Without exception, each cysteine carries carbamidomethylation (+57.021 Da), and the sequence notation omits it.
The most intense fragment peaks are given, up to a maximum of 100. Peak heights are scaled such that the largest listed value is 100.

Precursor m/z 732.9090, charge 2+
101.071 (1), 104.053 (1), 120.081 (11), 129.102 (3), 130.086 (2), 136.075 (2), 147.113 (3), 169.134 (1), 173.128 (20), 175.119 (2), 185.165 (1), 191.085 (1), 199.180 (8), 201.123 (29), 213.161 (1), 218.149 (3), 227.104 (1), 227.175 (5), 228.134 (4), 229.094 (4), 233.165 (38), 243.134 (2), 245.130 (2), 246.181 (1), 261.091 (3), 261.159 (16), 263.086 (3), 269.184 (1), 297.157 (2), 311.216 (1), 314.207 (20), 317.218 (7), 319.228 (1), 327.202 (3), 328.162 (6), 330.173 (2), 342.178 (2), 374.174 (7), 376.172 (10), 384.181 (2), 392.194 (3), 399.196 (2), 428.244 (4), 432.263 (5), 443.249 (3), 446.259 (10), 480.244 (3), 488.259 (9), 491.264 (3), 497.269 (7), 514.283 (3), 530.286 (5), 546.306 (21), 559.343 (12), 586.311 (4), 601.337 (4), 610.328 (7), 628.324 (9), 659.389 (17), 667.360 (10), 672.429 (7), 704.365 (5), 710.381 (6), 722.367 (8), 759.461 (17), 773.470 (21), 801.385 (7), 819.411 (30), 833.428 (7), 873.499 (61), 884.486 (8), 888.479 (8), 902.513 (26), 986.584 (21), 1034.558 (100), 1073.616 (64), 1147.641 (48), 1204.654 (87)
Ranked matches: {"FIMSINSLLEAVK": "99%"}
PTMs: none; Calculated mass: 1463.8058 Da; Precursor mass error: -1.6 ppm; Intensity explained: 51%; Backbone bonds with an ion: 11 of 12; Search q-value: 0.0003; Neutral mass: 1463.803 Da
Peaks accounted for: imm M at 104.053, imm F at 120.081, y1-H2O at 129.102, y1-NH3 at 130.086, y1 at 147.113, SI-CO internal at 173.128, LL-CO internal at 199.180, SI internal at 201.123, LL internal at 227.175, IN internal at 228.134, a2 at 233.165, LE internal at 243.134, IM internal at 245.130, y2 at 246.181, b2 at 261.159, SLL internal at 314.207, y3 at 317.218, b3 at 392.194, y4-H2O at 428.244, SLLE internal at 443.249, y4 at 446.259, y5 at 559.343, y6 at 672.429, y7 at 759.461, y8 at 873.499, y9 at 986.584, y10 at 1073.616, y11 at 1204.654

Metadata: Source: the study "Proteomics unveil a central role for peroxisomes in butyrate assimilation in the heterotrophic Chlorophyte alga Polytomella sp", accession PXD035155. The sample is from Polytomella sp. SAG 198.80. The peptides result from digestion with trypsin. The instrument was Q Exactive HF.